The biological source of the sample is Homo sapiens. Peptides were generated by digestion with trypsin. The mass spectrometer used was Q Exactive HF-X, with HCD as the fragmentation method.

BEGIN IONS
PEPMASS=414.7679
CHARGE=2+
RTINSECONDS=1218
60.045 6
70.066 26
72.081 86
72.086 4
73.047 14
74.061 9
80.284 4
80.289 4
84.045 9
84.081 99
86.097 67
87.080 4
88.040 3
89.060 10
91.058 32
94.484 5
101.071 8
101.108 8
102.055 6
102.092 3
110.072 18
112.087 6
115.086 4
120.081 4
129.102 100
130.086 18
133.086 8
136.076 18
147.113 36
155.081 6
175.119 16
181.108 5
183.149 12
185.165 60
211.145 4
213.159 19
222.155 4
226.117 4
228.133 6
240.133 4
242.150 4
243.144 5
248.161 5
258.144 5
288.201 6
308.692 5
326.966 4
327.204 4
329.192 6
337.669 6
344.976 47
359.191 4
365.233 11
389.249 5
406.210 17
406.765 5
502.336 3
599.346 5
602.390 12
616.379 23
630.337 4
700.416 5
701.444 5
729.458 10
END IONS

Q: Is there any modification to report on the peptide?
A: No, there is none to report.

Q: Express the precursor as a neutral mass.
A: Using (m/z − 1.00728) × 2, the mass is 827.521 Da.

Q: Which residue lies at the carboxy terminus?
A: Lysine (K).

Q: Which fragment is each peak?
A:
| m/z | ion |
|---|---|
| 129.102 | y1-H2O |
| 84.081 | immonium K-NH3 |
| 72.081 | immonium V |
| 86.097 | immonium L/I |
| 185.165 | a2 |
| 147.113 | y1 |
| 616.379 | y5 |
| 213.159 | b2 |
| 130.086 | y1-NH3 |
| 365.233 | y6++ |
| 729.458 | y6 |
| 101.108 | immonium K |
| 389.249 | y3 |
| 308.692 | y5++ |
| 599.346 | y5-NH3 |
| 327.204 | b3 |
| 502.336 | y4 |

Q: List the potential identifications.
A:
1. VLNLNKK, probability 99%

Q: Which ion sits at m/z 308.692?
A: m/z 308.692 = y5++; the last 5 residues (NLNKK), charge 2+.

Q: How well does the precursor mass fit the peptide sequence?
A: Against the calculated m/z of 414.7687, the error is -2.0 ppm.

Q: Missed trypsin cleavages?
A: 1 skipped, after K6.

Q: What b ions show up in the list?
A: b2 and b3.